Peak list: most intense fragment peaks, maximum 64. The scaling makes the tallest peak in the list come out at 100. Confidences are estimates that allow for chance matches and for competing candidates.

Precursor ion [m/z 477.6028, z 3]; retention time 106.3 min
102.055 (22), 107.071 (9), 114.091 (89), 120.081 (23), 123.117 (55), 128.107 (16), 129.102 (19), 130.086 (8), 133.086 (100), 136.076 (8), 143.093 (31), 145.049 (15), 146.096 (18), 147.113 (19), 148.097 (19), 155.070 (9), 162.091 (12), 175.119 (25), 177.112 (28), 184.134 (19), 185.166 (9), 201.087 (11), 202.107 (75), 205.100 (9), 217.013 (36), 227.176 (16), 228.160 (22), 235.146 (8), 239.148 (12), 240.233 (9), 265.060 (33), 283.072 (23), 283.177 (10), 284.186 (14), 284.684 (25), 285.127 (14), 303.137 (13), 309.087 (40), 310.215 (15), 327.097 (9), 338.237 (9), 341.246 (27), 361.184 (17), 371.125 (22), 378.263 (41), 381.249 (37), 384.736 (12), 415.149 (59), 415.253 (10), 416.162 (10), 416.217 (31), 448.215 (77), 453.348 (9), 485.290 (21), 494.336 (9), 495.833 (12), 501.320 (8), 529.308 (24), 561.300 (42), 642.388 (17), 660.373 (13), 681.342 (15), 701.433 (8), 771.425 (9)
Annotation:
y1 +R: 175.119
y3 +GE: 361.184
y4 +S: 448.215
y5 +I: 561.300
y6 +V: 660.373
b2 +(+42.01)-LM(+15.99): 303.137
b3 +L: 416.217
b4 +L: 529.308
b5 +L: 642.388
b6 +E: 771.425
b2-H2O: 285.127
a1: 128.107
Imm-E: 102.055
Putative peptide: (+42.01)-LM(+15.99)LLLEVISGER (very likely)
Mods: acetylation on the N-terminus and oxidation on M2; Chemical formula: C63H111N15O20S; Theoretical neutral mass: 1429.7851 Da; Cleavages seen: 9 of 11; Measured neutral mass: 1429.787 Da

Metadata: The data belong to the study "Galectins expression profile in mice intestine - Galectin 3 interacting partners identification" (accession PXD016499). Material from Mus musculus was analysed. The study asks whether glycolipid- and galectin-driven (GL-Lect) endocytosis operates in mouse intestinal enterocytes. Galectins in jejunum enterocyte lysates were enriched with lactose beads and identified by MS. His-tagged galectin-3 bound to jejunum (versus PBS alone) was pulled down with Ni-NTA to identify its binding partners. The sample: strain: C57BL/6; material: jejunum enterocytes. The sample was digested using trypsin. Note that fragmentation was by HCD.